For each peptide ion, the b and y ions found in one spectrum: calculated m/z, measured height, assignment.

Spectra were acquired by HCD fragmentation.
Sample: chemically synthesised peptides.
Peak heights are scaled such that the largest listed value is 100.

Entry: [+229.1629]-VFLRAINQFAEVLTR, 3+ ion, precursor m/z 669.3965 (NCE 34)
(175.12; 41) <y1>
(276.17; 6) <y2>
(329.24; 11) <b1>
(373.25; 13) <b4^2>
(389.25; 7) <y3>
(408.77; 3) <b5^2>
(465.31; 2) <b6^2>
(476.31; 10) <b2>
(488.32; 26) <y4>
(522.33; 7) <b7^2>
(586.36; 21) <b8^2>
(589.39; 7) <b3>
(617.36; 12) <y5>
(659.90; 16) <b9^2>
(688.40; 29) <y6>
(695.41; 22) <b10^2>
(709.40; 2) <y12^2>
(759.94; 100) <b11^2>
(765.94; 4) <y13^2>
(809.47; 53) <b12^2>
(835.47; 27) <y7>
(839.48; 26) <y14^2>
(866.01; 19) <b13^2>
(916.54; 14) <b14^2>
(929.61; 1) <b6>
(963.53; 11) <y8>
(1077.57; 18) <y9>
(1171.71; 1) <b8>
(1190.65; 6) <y10>
(1261.69; 9) <y11>
(1389.82; 1) <b10>
(1518.86; 3) <b11>
(1617.93; 1) <b12>

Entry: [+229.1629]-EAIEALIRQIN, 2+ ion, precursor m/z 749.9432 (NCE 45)
(133.06; 4) <y1>
(246.14; 1) <y2>
(359.21; 61) <b1>
(374.20; 2) <y3>
(430.25; 55) <b2>
(530.30; 9) <y4>
(543.33; 36) <b3>
(563.35; 11) <b8^2>
(643.39; 5) <y5>
(672.38; 85) <b4>
(743.41; 100) <b5>
(756.47; 3) <y6>
(827.51; 16) <y7>
(856.50; 40) <b6>
(956.55; 5) <y8>
(969.58; 5) <b7>
(1069.64; 4) <y9>
(1125.68; 1) <b8>
(1140.67; 9) <y10>
(1253.74; 1) <b9>

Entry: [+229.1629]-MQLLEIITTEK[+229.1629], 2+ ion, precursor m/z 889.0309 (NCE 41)
(361.21; 61) <b1>
(376.28; 45) <y1>
(489.27; 100) <b2>
(505.32; 19) <y2>
(588.36; 2) <y8^2>
(602.35; 64) <b3>
(606.37; 23) <y3>
(707.41; 36) <y4>
(715.44; 43) <b4>
(820.50; 22) <y5>
(844.48; 94) <b5>
(933.58; 11) <y6>
(957.56; 30) <b6>
(1062.62; 9) <y7>
(1070.65; 11) <b7>
(1171.70; 3) <b8>
(1175.71; 6) <y8>
(1288.79; 2) <y9>
(1416.85; 1) <y10>

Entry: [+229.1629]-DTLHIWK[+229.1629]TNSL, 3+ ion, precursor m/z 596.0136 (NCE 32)
(110.07; 29) <imm. H>
(345.20; 7) <b1>
(348.70; 100) <b4^2>
(405.24; 25) <b5^2>
(498.28; 7) <b6^2>
(545.83; 4) <y7^2>
(559.33; 54) <b3>
(614.36; 4) <y8^2>
(676.91; 11) <b7^2>
(696.39; 36) <b4>
(784.45; 4) <b9^2>
(791.48; 18) <y5>
(809.47; 4) <b5>
(977.56; 32) <y6>
(1090.65; 4) <y7>

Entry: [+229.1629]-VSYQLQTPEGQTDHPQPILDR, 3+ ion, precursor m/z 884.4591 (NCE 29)
(175.12; 34) <y1>
(290.15; 5) <y2>
(329.24; 18) <b1>
(403.23; 6) <y3>
(416.27; 11) <b2>
(419.74; 3) <y7^2>
(488.27; 10) <y8^2>
(516.31; 2) <y4>
(579.33; 20) <b3>
(613.37; 38) <y5>
(688.85; 12) <y12^2>
(707.39; 64) <b4>
(741.43; 7) <y6>
(801.90; 28) <y14^2>
(820.48; 50) <b5>
(838.48; 100) <y7>
(907.45; 13) <b14^2>
(916.45; 3) <y16^2>
(948.54; 41) <b6>
(975.54; 38) <y8>
(1020.01; 6) <b16^2>
(1049.58; 45) <b7>
(1090.56; 7) <y9>
(1125.07; 4) <b18^2>
(1191.61; 11) <y10>
(1239.13; 10) <b20^2>
(1275.68; 9) <b9>
(1319.67; 4) <y11>
(1376.69; 8) <y12>
(1460.76; 4) <b11>
(1505.73; 4) <y13>
(1602.79; 28) <y14>
(1676.83; 7) <b13>
(1703.83; 4) <y15>

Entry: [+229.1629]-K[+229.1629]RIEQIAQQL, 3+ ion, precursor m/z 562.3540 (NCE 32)
(132.10; 10) <y1>
(260.16; 9) <y2>
(388.22; 1) <y3>
(493.33; 7) <b4^2>
(557.36; 25) <b5^2>
(613.90; 36) <b6^2>
(649.42; 79) <b7^2>
(713.45; 100) <b8^2>
(777.48; 23) <b9^2>

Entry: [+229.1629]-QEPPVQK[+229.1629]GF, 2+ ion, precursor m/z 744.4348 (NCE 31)
(358.23; 22) <b1>
(487.27; 68) <b2>
(501.30; 12) <y7^2>
(580.37; 8) <y3>
(584.32; 6) <b3>
(633.38; 11) <b7^2>
(708.42; 9) <y4>
(780.45; 6) <b5>
(904.55; 11) <y6>
(908.50; 10) <b6>
(1001.60; 100) <y7>
(1130.64; 22) <y8>

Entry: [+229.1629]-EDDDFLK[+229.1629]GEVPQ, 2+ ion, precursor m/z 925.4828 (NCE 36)
(147.08; 9) <y1>
(244.13; 33) <y2>
(343.20; 2) <y3>
(359.21; 8) <b1>
(474.24; 16) <b2>
(589.27; 21) <b3>
(661.36; 13) <b7^2>
(689.87; 15) <b8^2>
(704.29; 37) <b4>
(754.39; 100) <b9^2>
(803.92; 27) <b10^2>
(851.36; 17) <b5>
(886.52; 4) <y6>
(964.45; 15) <b6>
(1146.67; 2) <y8>
(1261.70; 2) <y9>
(1321.70; 4) <b7>
(1376.73; 1) <y10>
(1378.73; 3) <b8>
(1507.77; 9) <b9>
(1606.84; 2) <b10>

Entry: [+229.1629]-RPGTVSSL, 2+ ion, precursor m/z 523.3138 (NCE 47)
(132.10; 100) <y1>
(219.13; 97) <y2>
(306.17; 8) <y3>
(321.20; 66) <b4^2>
(370.73; 25) <b5^2>
(386.27; 60) <b1>
(414.25; 31) <b6^2>
(457.77; 25) <b7^2>
(540.35; 8) <b3>
(641.39; 28) <b4>
(660.36; 18) <y7>
(740.46; 9) <b5>
(827.49; 4) <b6>

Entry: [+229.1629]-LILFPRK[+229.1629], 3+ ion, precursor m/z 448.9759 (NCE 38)
(315.22; 15) <y3^2>
(343.25; 43) <b1>
(376.28; 50) <y1>
(388.75; 5) <y4^2>
(445.29; 13) <y5^2>
(456.34; 100) <b2>
(485.33; 9) <b6^2>
(501.84; 27) <y6^2>
(569.42; 95) <b3>
(629.43; 7) <y3>
(716.49; 20) <b4>
(776.50; 5) <y4>
(889.58; 4) <y5>
(1002.67; 3) <y6>